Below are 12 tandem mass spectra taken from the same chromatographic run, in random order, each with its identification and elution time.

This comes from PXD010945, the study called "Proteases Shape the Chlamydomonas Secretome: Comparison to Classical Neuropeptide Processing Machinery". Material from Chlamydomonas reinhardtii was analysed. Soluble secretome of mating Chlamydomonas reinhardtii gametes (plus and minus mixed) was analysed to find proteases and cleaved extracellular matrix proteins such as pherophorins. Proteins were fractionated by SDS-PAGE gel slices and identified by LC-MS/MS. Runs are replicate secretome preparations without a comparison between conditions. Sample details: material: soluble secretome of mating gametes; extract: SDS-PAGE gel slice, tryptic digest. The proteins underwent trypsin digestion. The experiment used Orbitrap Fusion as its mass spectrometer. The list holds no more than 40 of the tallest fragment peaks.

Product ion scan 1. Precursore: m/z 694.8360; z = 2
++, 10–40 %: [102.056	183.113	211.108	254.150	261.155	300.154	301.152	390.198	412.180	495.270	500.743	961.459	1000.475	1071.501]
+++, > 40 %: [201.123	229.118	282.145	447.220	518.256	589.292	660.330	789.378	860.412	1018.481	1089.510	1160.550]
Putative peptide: EVAAGTAEAAAGEGGK
Match confidence: secure
Other possibilities: none
Peak labels:
* 1018.481 = y(12)
* 201.123 = a(2)
* 860.412 = y(10)
* 282.145 = b(3)-H2O
* 789.378 = y(9)
* 229.118 = b(2)
* 660.330 = y(8)
* 1160.550 = y(14)
* 447.220 = y(5)
* 1089.510 = y(13)
* 518.256 = y(6)
* 589.292 = y(7)
* 961.459 = y(11)
* 300.154 = b(3)
* 390.198 = y(4)
* 1000.475 = y(12)-H2O
* 261.155 = y(3)
* 1071.501 = y(13)-H2O
* 211.108 = b(2)-H2O
* 500.743 = y(12)-H2O++
* 301.152 = int. AAGT
* 102.056 = a(1)
RT (min): 37.5

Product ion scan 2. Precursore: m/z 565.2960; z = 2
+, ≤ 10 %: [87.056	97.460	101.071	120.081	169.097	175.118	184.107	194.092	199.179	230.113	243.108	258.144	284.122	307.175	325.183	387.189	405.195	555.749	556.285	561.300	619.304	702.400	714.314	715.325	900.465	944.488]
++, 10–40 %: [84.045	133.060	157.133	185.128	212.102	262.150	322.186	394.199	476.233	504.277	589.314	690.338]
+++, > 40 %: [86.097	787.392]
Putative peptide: QTLPADLESR
Match confidence: secure
Other possibilities: none
Peak labels:
* 86.097 = imm L/I
* 787.392 = y(7)
* 212.102 = b(2)-H2O
* 394.199 = y(7)++
* 504.277 = y(4)
* 690.338 = y(6)
* 262.150 = y(2)
* 84.045 = imm E-H2O
* 175.118 = y(1)
* 900.465 = y(8)
* 230.113 = b(2)
* 619.304 = y(5)
* 101.071 = a(1)
* 556.285 = p-H2O++
* 284.122 = int. PAD
* 325.183 = b(3)-H2O
* 169.097 = int. PA
RT (min): 59.1

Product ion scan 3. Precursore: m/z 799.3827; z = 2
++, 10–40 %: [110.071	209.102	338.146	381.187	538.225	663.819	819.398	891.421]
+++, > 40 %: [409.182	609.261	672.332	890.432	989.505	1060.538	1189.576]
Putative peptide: AEAHEAVAFPGEVDR
Match confidence: secure
Other possibilities: none
Peak labels:
* 1060.538 = y(10)
* 1189.576 = y(11)
* 890.432 = y(8)
* 989.505 = y(9)
* 409.182 = b(4)
* 672.332 = y(6)
* 609.261 = b(6)
* 538.225 = b(5)
* 381.187 = a(4)
* 819.398 = y(7)
* 110.071 = imm H
* 338.146 = int. EAH
* 663.819 = y(12)++
* 209.102 = int. AH
RT (min): 66.1

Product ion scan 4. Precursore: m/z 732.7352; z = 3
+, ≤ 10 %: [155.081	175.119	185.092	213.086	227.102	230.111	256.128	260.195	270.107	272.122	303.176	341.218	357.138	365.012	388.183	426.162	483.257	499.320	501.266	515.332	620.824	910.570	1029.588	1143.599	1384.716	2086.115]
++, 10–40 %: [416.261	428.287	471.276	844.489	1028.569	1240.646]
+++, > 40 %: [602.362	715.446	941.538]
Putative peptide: SSVNLLVVSGPDSPELSVLQR
Match confidence: secure
Other possibilities: none
Peak labels:
* 941.538 = y(8)
* 602.362 = y(5)
* 715.446 = y(6)
* 1028.569 = y(9)
* 416.261 = y(3)
* 844.489 = y(7)
* 471.276 = y(8)++
* 1240.646 = y(11)
* 213.086 = int. PD
* 303.176 = y(2)
* 270.107 = int. GPD
* 357.138 = int. SGPD
* 620.824 = y(11)++
* 1143.599 = y(10)
* 1384.716 = y(13)
* 501.266 = b(5)
* 175.119 = y(1)
* 483.257 = b(5)-H2O
* 185.092 = int. SP
* 341.218 = int. NLL
* 515.332 = y(4)
* 256.128 = b(3)-H2O
* 388.183 = b(4)
* 227.102 = int. PE
* 155.081 = int. GP
RT (min): 123.8

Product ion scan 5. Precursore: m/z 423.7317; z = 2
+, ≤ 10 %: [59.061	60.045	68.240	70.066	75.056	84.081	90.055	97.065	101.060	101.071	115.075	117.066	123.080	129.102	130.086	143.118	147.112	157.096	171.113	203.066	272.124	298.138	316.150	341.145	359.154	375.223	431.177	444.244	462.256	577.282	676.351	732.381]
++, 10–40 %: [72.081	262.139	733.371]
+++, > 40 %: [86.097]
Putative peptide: LGVDSIDK
Match confidence: secure
Other possibilities: none
Peak labels:
* 86.097 = imm L/I
* 72.081 = imm V
* 733.371 = y(7)
* 262.139 = y(2)
* 577.282 = y(5)
* 462.256 = y(4)
* 171.113 = b(2)
* 147.112 = y(1)
* 143.118 = a(2)
* 676.351 = y(6)
* 129.102 = y(1)-H2O
* 84.081 = imm K-NH3
* 359.154 = int. GVDS
* 130.086 = y(1)-NH3
* 298.138 = int. DSI-H2O
* 272.124 = int. GVD
* 157.096 = int. GV
* 203.066 = int. DS
* 375.223 = y(3)
* 444.244 = y(4)-H2O
* 316.150 = int. DSI
* 431.177 = int. DSID
* 60.045 = imm S
RT (min): 52.9

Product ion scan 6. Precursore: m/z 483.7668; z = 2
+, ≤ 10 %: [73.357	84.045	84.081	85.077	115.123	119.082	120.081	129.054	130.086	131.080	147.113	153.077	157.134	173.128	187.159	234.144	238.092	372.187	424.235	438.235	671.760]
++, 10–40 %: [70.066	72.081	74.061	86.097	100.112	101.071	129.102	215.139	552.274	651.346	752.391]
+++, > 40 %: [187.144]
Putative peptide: TLTVNGFSK
Match confidence: secure
Other possibilities: none
Peak labels:
* 187.144 = a(2)
* 86.097 = imm L/I
* 752.391 = y(7)
* 215.139 = b(2)
* 552.274 = y(5)
* 129.102 = y(1)-H2O
* 72.081 = imm V
* 74.061 = a(1)
* 651.346 = y(6)
* 84.081 = imm K-NH3
* 234.144 = y(2)
* 120.081 = imm F
* 438.235 = y(4)
* 147.113 = y(1)
* 424.235 = y(8)-H2O++
* 130.086 = y(1)-NH3
* 372.187 = int. TVNG
RT (min): 62.3

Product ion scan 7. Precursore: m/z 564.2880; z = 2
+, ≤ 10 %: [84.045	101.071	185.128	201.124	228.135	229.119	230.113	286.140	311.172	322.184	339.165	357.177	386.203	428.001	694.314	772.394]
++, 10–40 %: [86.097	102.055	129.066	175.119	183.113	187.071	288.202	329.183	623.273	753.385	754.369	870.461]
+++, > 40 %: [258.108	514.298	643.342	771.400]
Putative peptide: DAADQLPELR
Match confidence: secure
Other possibilities: none
Peak labels:
* 514.298 = y(4)
* 258.108 = b(3)
* 86.097 = imm L/I
* 870.461 = y(7)
* 102.055 = imm E
* 288.202 = y(2)
* 187.071 = b(2)
* 175.119 = y(1)
* 230.113 = a(3)
* 101.071 = imm Q
* 357.177 = int. DQL
* 84.045 = imm E-H2O
RT (min): 49.1

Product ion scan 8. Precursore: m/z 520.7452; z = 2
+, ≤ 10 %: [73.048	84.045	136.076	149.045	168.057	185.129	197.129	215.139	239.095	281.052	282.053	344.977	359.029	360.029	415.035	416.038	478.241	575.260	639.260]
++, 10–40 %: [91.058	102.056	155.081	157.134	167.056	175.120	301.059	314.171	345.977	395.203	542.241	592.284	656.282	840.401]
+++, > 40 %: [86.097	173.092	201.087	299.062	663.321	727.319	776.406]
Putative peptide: AELANM[Oxidation]GYR
Match confidence: secure
Other possibilities: none
Peak labels:
* 201.087 = b(2)
* 173.092 = a(2)
* 86.097 = imm L/I
* 663.321 = y(6)-CH4SO
* 727.319 = y(6)
* 776.406 = y(7)-CH4SO
* 656.282 = y(5)
* 592.284 = y(5)-CH4SO
* 840.401 = y(7)
* 102.056 = imm E
* 395.203 = y(3)
* 314.171 = b(3)
* 157.134 = int. LA-CO
* 175.120 = y(1)
* 542.241 = y(4)
* 185.129 = int. LA
* 478.241 = y(4)-CH4SO
* 136.076 = imm Y
* 84.045 = imm E-H2O
* 639.260 = y(5)-NH3
RT (min): 35.0

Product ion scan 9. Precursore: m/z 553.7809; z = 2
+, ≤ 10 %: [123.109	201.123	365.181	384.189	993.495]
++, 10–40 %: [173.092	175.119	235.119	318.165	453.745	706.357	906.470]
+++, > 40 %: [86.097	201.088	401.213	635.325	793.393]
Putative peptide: EALSAPHPER
Match confidence: secure
Other possibilities: none
Peak labels:
* 635.325 = y(5)
* 86.097 = imm L/I
* 793.393 = y(7)
* 201.088 = b(2)
* 401.213 = y(3)
* 706.357 = b(7)
* 175.119 = y(1)
* 906.470 = y(8)
* 173.092 = a(2)
* 453.745 = y(8)++
* 318.165 = y(5)++
* 235.119 = int. PH
* 201.123 = int. LS
* 384.189 = y(3)-NH3
RT (min): 36.8

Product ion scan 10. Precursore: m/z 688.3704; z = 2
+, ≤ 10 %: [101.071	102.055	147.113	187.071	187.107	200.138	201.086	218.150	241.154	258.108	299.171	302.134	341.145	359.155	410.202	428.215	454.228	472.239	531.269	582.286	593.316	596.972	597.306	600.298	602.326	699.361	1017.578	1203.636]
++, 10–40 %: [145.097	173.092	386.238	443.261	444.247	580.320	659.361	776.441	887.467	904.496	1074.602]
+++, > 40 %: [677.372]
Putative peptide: TAEGLQVPHGPAAK
Match confidence: secure
Other possibilities: none
Peak labels:
* 677.372 = y(7)
* 443.261 = y(5)
* 145.097 = a(2)
* 173.092 = b(2)
* 776.441 = y(8)
* 1074.602 = y(11)
* 887.467 = y(9)-NH3
* 444.247 = a(5)
* 386.238 = y(4)
* 904.496 = y(9)
* 580.320 = y(6)
* 299.171 = int. GLQ
* 302.134 = b(3)
* 218.150 = y(2)
* 147.113 = y(1)
* 1203.636 = y(12)
* 531.269 = int. PHGPAA
* 1017.578 = y(10)
* 582.286 = b(6)-H2O
* 602.326 = y(12)++
* 359.155 = b(4)
* 101.071 = imm Q
* 472.239 = b(5)
* 187.071 = int. EG
* 102.055 = imm E
* 699.361 = b(7)
* 454.228 = b(5)-H2O
* 428.215 = int. EGLQ
* 593.316 = y(12)-H2O++
* 341.145 = b(4)-H2O
* 201.086 = int. AE
* 258.108 = int. AEG
* 600.298 = b(6)
* 200.138 = y(2)-H2O
RT (min): 52.5

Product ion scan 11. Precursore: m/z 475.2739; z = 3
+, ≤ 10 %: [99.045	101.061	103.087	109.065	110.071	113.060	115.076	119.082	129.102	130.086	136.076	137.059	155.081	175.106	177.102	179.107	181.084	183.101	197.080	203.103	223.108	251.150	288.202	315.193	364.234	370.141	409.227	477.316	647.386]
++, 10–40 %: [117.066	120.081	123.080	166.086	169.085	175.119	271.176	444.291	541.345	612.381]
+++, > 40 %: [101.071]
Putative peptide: HILISTM[Oxidation]APGVLR
Match confidence: secure
Other possibilities: none
Peak labels:
* 541.345 = y(5)
* 175.119 = y(1)
* 271.176 = y(5)++
* 612.381 = y(6)
* 444.291 = y(4)
* 477.316 = b(4)
* 251.150 = b(2)
* 647.386 = b(6)-H2O
* 110.071 = imm H
* 364.234 = b(3)
* 288.202 = y(2)
RT (min): 80.4

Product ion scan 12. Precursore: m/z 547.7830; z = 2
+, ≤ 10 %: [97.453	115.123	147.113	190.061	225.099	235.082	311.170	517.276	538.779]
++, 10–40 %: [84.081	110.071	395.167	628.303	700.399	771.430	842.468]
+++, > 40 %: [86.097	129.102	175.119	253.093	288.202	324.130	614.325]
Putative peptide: DHAAPVTDLR
Match confidence: secure
Other possibilities: none
Peak labels:
* 253.093 = b(2)
* 86.097 = imm L/I
* 288.202 = y(2)
* 175.119 = y(1)
* 324.130 = b(3)
* 700.399 = y(6)
* 842.468 = y(8)
* 771.430 = y(7)
* 110.071 = imm H
* 395.167 = b(4)
* 235.082 = b(2)-H2O
* 538.779 = p-H2O++
* 225.099 = a(2)
RT (min): 41.3